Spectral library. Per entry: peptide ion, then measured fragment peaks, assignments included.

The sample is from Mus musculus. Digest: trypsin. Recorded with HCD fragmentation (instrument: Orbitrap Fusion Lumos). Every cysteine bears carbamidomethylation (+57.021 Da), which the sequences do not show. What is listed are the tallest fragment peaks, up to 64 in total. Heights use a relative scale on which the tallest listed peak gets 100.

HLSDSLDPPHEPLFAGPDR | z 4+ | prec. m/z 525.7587
```
175.071; 21 int(SD-CO)
175.119; 44 y1+
183.113; 14 int(LS-H2O)
185.055; 16 int(SD-H2O)
194.103; 28 y3++
201.123; 30 int(LS)
203.066; 11 int(SD)
223.155; 25 a2+
229.119; 31 int(LD)
240.098; 21
242.150; 16
251.150; 47 b2+
256.093; 30
267.107; 14 int(HE)
274.104; 17
363.220; 45
364.162; 12 int(PHE)
387.197; 45 y3+
444.221; 100 y4+
446.272; 12
461.216; 33 int(PPHE)
468.271; 12
477.274; 34
512.250; 12 a5+
515.257; 97 y5+
516.784; 20
522.230; 17 b5-H2O+
540.242; 35 b5+
543.326; 59
550.267; 10 b10++
558.273; 15
585.807; 12
612.347; 22
614.783; 44 b11++
618.307; 12 y11++
633.330; 15
635.323; 12
640.344; 21
643.353; 21
653.332; 15 b6+
662.323; 34 y6+
663.811; 14
666.839; 43 y12++
671.353; 35 int(PPHEPL)
704.375; 43
705.377; 54
706.367; 25
710.323; 15
719.856; 55 b13++
725.431; 32
750.396; 16
768.353; 74 b7+
781.445; 11
793.390; 15 b14++
803.443; 20
804.447; 28
818.418; 13
840.461; 44
872.457; 30 y8+
915.475; 11
938.434; 29
978.417; 13
1002.519; 11
1188.541; 11
```
Estimated probability: 99%

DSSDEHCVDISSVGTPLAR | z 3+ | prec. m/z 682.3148
```
167.081; 12
169.097; 11
175.119; 31 y1+
183.149; 10
185.092; 11
187.108; 12
201.123; 18
209.140; 10
226.118; 13
226.156; 14
237.134; 13
240.134; 11
244.166; 13
246.156; 12 y2+
249.160; 17
266.151; 10
272.172; 48
288.667; 10
337.187; 15
341.110; 10
348.203; 21
378.215; 22
406.209; 11
424.221; 11
447.273; 22
456.294; 17 y4+
479.273; 45
484.170; 12
525.279; 16
526.781; 24
540.777; 11
596.350; 10 y6-H2O+
614.361; 66 y6+
623.258; 17
624.828; 21
633.830; 27
661.415; 64
664.333; 12
673.334; 13
689.410; 100
710.403; 12
713.428; 13 y7+
715.854; 10
726.405; 15
764.402; 25
768.388; 24
782.434; 10
800.459; 18 y8+
824.343; 36
825.320; 10
843.440; 22
861.451; 18
862.382; 25
887.490; 16 y9+
922.458; 12
930.312; 10 b8+
959.445; 14
977.434; 10
983.494; 12
1011.545; 77
1045.351; 40 b9+
1112.615; 25
1158.444; 11 b10+
1169.598; 13
```
Estimated probability: 99%

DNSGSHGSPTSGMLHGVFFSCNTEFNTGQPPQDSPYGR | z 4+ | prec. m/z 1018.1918
```
158.092; 4 y1-NH3+
175.119; 7 y1+
178.224; 6
178.240; 10
198.087; 6 int(NT-H2O)
199.070; 4
213.085; 4
216.097; 14 int(NT)
226.118; 11 int(QP)
232.140; 5 y2+
262.122; 4
304.121; 4
323.172; 5 int(QPP)
359.301; 4
438.203; 7
460.219; 23 y8++
492.257; 14 y4+
508.744; 59 y9++
570.232; 6
579.290; 41 y5+
598.223; 8 b6+
631.330; 5
655.247; 7 b7+
694.315; 13 y6+
721.962; 5
742.280; 17 b8+
761.825; 16 b16++
797.346; 7
811.359; 15 b17++
822.367; 11 y7+
863.902; 20
884.888; 16 b18++
907.433; 5
919.429; 30 y8+
958.435; 7 b19++
993.439; 10 b20-NH3++
999.456; 10 y9-NH3+
1002.461; 9
1016.479; 100 y9+
1020.526; 8
1084.430; 6 b12+
1181.504; 8
1201.559; 10 y11+
1215.483; 10 b13+
1245.508; 10 b24-NH3++
1254.536; 15
1302.610; 9 y12+
1328.554; 14 b14+
1859.886; 5
```
Estimated probability: 99%